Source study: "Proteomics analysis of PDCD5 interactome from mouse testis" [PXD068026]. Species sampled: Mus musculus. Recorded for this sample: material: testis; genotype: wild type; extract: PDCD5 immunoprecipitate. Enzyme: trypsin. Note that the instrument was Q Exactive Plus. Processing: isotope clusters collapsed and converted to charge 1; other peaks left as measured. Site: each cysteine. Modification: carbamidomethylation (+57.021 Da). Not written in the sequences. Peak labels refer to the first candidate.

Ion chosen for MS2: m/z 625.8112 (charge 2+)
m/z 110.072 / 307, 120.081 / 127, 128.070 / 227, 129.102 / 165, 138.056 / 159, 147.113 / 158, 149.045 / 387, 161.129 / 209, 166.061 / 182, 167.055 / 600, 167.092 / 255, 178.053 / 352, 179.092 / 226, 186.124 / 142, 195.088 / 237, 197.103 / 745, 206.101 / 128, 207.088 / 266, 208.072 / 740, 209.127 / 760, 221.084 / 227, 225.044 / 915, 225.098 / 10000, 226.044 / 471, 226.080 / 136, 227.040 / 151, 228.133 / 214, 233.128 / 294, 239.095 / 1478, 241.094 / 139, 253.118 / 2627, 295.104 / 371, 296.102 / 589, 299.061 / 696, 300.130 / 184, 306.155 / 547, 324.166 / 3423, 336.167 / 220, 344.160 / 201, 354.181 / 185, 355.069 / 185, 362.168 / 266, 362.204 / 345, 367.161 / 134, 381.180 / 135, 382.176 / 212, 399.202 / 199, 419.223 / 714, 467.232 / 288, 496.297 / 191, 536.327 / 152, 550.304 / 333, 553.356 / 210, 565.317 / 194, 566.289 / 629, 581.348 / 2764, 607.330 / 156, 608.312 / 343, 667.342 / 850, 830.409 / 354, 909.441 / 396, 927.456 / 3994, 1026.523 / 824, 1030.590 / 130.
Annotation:
mz,ion
147.113,y(1) +K
362.204,y(4) +GGT
419.223,y(5) +G
566.289,y(6) +F
667.342,y(7) +T
830.409,y(8) +Y
927.456,y(9) +P
1026.523,y(10) +V
225.098,b(2) +SH
324.166,b(3) +V
129.102,y(1)-H2O
909.441,y(9)-H2O
207.088,b(2)-H2O
306.155,b(3)-H2O
197.103,a(2)
344.160,internal-PYT-H2O
362.168,internal-PYT
110.072,immonium H
120.081,immonium F
Peptide matches:
  SHVPYTFGGGTK 0.99
Mods: none
Theoretical neutral mass: 1249.6091 Da
Bonds covered: 8 of 11
Measured neutral mass: 1249.608 Da